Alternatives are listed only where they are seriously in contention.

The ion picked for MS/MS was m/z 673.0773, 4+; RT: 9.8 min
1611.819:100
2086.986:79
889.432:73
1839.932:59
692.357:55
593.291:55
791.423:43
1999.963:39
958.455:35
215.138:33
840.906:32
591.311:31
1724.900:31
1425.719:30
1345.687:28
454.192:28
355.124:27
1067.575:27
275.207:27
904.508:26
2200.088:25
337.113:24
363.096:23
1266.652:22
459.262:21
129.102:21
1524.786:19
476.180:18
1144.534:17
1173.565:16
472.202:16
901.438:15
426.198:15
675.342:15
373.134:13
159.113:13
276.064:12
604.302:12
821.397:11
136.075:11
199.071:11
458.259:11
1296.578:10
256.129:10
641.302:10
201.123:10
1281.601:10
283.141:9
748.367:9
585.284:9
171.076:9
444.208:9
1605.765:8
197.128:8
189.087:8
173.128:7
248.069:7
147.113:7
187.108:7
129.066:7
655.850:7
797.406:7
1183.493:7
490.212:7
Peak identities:
147.113  y1 +K
275.207  y2 +K
591.311  y6
692.357  y7 +T
791.423  y8 +V
904.508  y9 +I
1067.575  y10 +Y
655.850  y12^2 +DK
1425.719  y13 +D
1524.786  y14 +V
1611.819  y15 +S
1724.900  y16 +I
1839.932  y17 +D
1999.963  y18 +C[Carbamidomethyl]
2086.986  y19 +S
2200.088  y20 +L
490.212  b5
129.102  y1-H2O
187.108  y3-NH3^2
797.406  y15-H2O^2
199.071  b2-H2O
373.134  b4-H2O
472.202  b5-H2O
585.284  b6-H2O
189.087  a2
173.128  internal LS-CO
201.123  internal LS
248.069  internal SC[Carbamidomethyl]
276.064  internal C[Carbamidomethyl]D
363.096  internal SC[Carbamidomethyl]D
476.180  internal LSC[Carbamidomethyl]D
136.075  immonium Y
Best candidate: ESSSVLSC[Carbamidomethyl]DISVDDKYIVTGSGDKK
Est. probability: 99%
Elemental formula: C112H185N29O45S | Theoretical neutral mass: 2688.2800 Da | Precursor error: +0.0 ppm | Matched intensity: 57% | Bond coverage: 16 of 24 | Precursor neutral mass: 2688.280 Da

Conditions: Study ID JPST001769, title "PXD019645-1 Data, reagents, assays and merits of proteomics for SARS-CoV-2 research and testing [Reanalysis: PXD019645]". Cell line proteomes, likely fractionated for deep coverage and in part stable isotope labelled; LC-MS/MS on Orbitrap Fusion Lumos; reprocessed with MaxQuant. The digesting enzyme was trypsin. These spectra were measured on Orbitrap Fusion Lumos.